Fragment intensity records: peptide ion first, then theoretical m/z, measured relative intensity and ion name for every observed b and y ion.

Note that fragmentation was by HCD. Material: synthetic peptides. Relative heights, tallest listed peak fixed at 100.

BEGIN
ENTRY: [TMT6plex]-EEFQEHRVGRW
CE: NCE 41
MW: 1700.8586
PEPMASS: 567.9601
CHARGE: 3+
{205.097, 11%} y1
{359.213, 26%} b1
{405.728, 29%} y6++
{418.220, 13%} y3
{488.255, 100%} b2
{517.288, 33%} y4
{593.296, 9%} b7++
{607.812, 10%} y9++
{635.324, 66%} b3
{671.341, 18%} b9++
{672.334, 14%} y10++
{763.382, 56%} b4
{892.425, 44%} b5
{1029.484, 6%} b6
END

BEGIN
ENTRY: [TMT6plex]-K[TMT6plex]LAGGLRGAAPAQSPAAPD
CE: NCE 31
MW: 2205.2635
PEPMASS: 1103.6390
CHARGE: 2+
{231.098, 70%} y2
{302.135, 21%} y3
{470.225, 43%} y5
{557.257, 10%} y6
{641.922, 29%} b9++
{677.440, 100%} b10++
{685.315, 1%} y7
{725.967, 5%} b11++
{761.485, 29%} b12++
{825.514, 58%} b13++
{853.405, 13%} y9
{869.030, 76%} b14++
{917.557, 2%} b15++
{924.442, 2%} y10
{953.075, 42%} b16++
{988.594, 32%} b17++
{1154.777, 13%} b7
{1211.799, 8%} b8
{1282.836, 29%} b9
{1353.873, 64%} b10
{1521.963, 6%} b12
{1650.021, 7%} b13
{1737.054, 6%} b14
END

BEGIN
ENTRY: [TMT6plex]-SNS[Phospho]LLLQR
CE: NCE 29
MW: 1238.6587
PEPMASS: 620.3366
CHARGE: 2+
{175.119, 100%} y1
{303.178, 41%} y2
{317.202, 13%} b1
{416.262, 73%} y3
{431.245, 13%} b2
{529.346, 36%} y4
{642.430, 78%} y5
{824.412, 52%} b5
{937.496, 25%} b6
{1065.554, 30%} b7
END

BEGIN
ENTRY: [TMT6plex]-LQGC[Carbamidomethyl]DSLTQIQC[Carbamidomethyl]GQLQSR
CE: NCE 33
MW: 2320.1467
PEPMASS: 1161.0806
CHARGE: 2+
{175.119, 17%} y1
{343.254, 67%} b1
{390.210, 17%} y3
{471.313, 67%} b2
{503.294, 17%} y4
{528.334, 17%} b3
{688.365, 33%} b4
{803.392, 100%} b5
{848.404, 17%} y7
{890.424, 33%} b6
{976.463, 33%} y8
{1003.508, 33%} b7
{1089.547, 17%} y9
{1104.556, 17%} b8
{1232.614, 17%} b9
{1318.653, 17%} y11
{1345.698, 17%} b10
{1518.769, 33%} y13
END

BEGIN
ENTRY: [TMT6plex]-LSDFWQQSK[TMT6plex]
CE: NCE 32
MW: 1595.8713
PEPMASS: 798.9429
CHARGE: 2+
{343.254, 32%} b1
{376.276, 24%} y1
{430.286, 13%} b2
{463.308, 38%} y2
{545.313, 100%} b3
{591.366, 31%} y3
{692.382, 34%} b4
{719.425, 33%} y4
{878.461, 26%} b5
{905.504, 32%} y5
{1006.520, 25%} b6
{1052.573, 54%} y6
{1134.578, 17%} b7
{1167.600, 14%} y7
{1221.610, 10%} b8
{1254.632, 38%} y8
END

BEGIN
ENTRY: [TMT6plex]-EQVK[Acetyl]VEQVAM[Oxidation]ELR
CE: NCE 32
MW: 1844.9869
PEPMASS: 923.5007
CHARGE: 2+
{175.119, 68%} y1
{288.203, 85%} y2
{359.213, 100%} b1
{417.246, 18%} y3
{487.271, 92%} b2
{492.782, 15%} b6++
{556.811, 6%} b7++
{564.281, 4%} y4
{586.340, 73%} b3
{606.345, 19%} b8++
{635.318, 8%} y5
{641.864, 5%} b9++
{734.387, 4%} y6
{756.445, 99%} b4
{855.514, 77%} b5
{984.556, 47%} b6
{991.488, 13%} y8
{1090.556, 12%} y9
{1112.615, 43%} b7
{1211.683, 32%} b8
{1260.662, 12%} y10
{1282.720, 18%} b9
{1487.789, 5%} y12
END

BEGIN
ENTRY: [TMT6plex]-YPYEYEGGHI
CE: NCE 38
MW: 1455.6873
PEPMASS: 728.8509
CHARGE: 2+
{269.161, 95%} y2
{326.182, 17%} y3
{383.204, 30%} y4
{393.234, 100%} b1
{490.286, 9%} b2
{512.246, 8%} y5
{653.350, 25%} b3
{663.304, 5%} b9++
{675.310, 9%} y6
{782.392, 87%} b4
{804.352, 3%} y7
{945.456, 31%} b5
{967.416, 3%} y8
{1064.468, 13%} y9
{1074.498, 25%} b6
{1131.520, 27%} b7
{1188.541, 62%} b8
END

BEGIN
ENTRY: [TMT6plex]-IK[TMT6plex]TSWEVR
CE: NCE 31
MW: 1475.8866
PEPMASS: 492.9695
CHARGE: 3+
{175.119, 29%} y1
{274.187, 53%} y2
{343.254, 4%} b1
{350.760, 6%} b2++
{401.284, 4%} b3++
{444.800, 12%} b4++
{537.839, 18%} b5++
{567.827, 6%} y7++
{602.361, 100%} b6++
{651.895, 15%} b7++
{777.389, 2%} y6
END

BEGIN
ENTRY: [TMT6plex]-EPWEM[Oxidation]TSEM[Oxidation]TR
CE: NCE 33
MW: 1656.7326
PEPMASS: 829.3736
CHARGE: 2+
{175.119, 9%} y1
{276.167, 4%} y2
{359.213, 100%} b1
{423.202, 4%} y3
{456.266, 3%} b2
{639.277, 5%} y5
{642.345, 4%} b3
{650.271, 6%} y10++
{740.324, 2%} y6
{771.387, 10%} b4
{887.360, 1%} y7
{918.423, 1%} b5
{1016.402, 1%} y8
{1019.471, 1%} b6
{1235.545, 18%} b8
{1299.534, 5%} y10
END

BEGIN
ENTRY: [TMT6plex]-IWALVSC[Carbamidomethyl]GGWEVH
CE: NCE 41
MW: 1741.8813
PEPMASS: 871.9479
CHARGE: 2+
{156.077, 100%} y1
{255.145, 17%} y2
{343.254, 39%} b1
{384.188, 2%} y3
{529.334, 28%} b2
{600.371, 55%} b3
{713.455, 55%} b4
{812.523, 26%} b5
{899.555, 11%} b6
{1059.586, 2%} b7
{1116.607, 4%} b8
{1173.629, 9%} b9
{1359.708, 2%} b10
END

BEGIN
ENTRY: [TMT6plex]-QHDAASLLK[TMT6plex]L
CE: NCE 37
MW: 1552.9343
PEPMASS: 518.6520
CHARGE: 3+
{132.102, 2%} y1
{248.147, 12%} b2++
{305.661, 100%} b3++
{341.180, 71%} b4++
{358.229, 8%} b1
{376.698, 30%} b5++
{420.214, 22%} b6++
{476.756, 1%} b7++
{489.360, 48%} y2
{495.288, 7%} b2
{602.444, 37%} y3
{610.315, 11%} b3
{681.352, 7%} b4
{715.528, 8%} y4
{752.389, 6%} b5
{802.560, 12%} y5
{839.421, 5%} b6
{873.597, 5%} y6
{944.634, 2%} y7
{952.505, 1%} b7
END

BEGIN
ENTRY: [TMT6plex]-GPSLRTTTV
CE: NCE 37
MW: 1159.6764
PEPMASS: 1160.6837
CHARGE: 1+
{287.192, 79%} b1
{384.244, 19%} b2
{471.276, 100%} b3
{577.330, 21%} y5
{584.361, 84%} b4
{740.462, 61%} b5
{874.499, 19%} y8
{942.557, 14%} b7
{1043.605, 34%} b8
END

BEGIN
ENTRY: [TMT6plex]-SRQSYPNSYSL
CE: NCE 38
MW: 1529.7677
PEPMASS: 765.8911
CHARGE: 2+
{132.102, 11%} y1
{219.134, 35%} y2
{317.202, 3%} b1
{382.197, 3%} y3
{426.232, 25%} b5++
{473.303, 9%} b2
{474.759, 25%} b6++
{531.780, 84%} b7++
{575.296, 100%} b8++
{601.362, 3%} b3
{656.828, 37%} b9++
{680.325, 13%} y6
{688.394, 10%} b4
{700.344, 30%} b10++
{843.388, 2%} y7
{851.457, 30%} b5
{948.510, 1%} b6
{1062.553, 15%} b7
{1149.585, 16%} b8
{1214.580, 3%} y10
{1312.648, 5%} b9
END